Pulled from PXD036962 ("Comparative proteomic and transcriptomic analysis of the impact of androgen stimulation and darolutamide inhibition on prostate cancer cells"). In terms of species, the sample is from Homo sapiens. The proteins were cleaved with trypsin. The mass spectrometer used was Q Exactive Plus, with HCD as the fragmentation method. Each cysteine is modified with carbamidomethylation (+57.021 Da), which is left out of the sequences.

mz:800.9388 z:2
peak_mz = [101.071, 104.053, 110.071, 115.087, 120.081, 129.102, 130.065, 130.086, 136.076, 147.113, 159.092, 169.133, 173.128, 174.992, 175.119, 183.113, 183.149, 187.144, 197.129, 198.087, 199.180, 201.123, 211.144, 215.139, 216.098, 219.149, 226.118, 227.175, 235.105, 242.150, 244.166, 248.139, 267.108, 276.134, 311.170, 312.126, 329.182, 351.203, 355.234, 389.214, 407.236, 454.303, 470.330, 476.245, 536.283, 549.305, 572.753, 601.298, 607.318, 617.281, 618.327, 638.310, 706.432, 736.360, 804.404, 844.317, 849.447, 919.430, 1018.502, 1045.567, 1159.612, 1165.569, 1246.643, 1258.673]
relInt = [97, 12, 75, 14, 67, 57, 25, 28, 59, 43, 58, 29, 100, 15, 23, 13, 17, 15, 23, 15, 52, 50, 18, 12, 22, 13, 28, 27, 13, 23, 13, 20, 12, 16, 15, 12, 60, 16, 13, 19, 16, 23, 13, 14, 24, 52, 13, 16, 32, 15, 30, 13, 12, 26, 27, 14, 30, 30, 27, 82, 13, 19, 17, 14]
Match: LLQSNPVLEAFGNAK
P(correct): 99%
Theoretical neutral mass: 1599.8621 Da
Precursor mass error: +0.6 ppm
Share of listed intensity explained: 42%
Bonds covered: 10 of 14
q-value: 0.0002
Neutral mass: 1599.863 Da
Fragment annotation: 147.113 [y1]; 389.214 [y4]; 536.283 [y5]; 607.318 [y6]; 736.360 [y7]; 849.447 [y8]; 1045.567 [y10]; 1159.612 [y11]; 1246.643 [y12]; 227.175 [b2]; 355.234 [b3]; 129.102 [y1-18]; 130.086 [y1-17]; 201.123 [y2-17]; 199.180 [a2]; 276.134 [int AFG]; 311.170 [int NPV]; 329.182 [int LQS]; 101.071 [imm. Q]; 120.081 [imm. F]